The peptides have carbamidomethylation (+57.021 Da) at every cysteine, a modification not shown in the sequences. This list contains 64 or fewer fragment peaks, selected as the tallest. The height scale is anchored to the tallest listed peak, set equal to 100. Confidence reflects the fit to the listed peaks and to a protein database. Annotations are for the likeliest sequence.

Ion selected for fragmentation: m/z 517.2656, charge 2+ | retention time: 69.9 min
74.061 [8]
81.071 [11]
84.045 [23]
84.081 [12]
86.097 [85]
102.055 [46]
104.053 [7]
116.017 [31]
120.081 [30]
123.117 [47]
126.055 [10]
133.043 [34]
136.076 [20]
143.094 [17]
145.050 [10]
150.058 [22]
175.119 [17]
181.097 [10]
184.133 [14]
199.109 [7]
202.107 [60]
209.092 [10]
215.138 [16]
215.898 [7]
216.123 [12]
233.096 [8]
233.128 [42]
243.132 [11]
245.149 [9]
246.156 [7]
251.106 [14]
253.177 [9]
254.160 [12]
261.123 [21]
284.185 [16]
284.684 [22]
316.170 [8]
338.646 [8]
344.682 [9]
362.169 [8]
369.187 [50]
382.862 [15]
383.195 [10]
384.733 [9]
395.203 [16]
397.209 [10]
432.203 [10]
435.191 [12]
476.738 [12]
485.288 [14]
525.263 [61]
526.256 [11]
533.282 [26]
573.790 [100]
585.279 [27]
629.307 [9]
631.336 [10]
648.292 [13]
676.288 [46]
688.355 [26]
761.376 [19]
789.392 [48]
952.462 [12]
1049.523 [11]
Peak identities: 150.058 is y1 +M; 251.106 is y2 +T; 435.191 is y4 +PS; 243.132 is b2 +EL; 233.096 is y2-H2O; 397.209 is b4-H2O; 102.055 is a1; 215.138 is a2; 74.061 is immonium T; 84.045 is immonium E-H2O; 86.097 is immonium L/I; 104.053 is immonium M
Top hit: ELTALAPSTM (60%)
Neutral mass: 1032.517 Da

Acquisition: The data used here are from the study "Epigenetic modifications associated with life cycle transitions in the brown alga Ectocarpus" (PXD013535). organism=Ectocarpus siliculosus. The peptides result from digestion with trypsin. Instrument used: Q Exactive HF-X. Fragmentation used: HCD.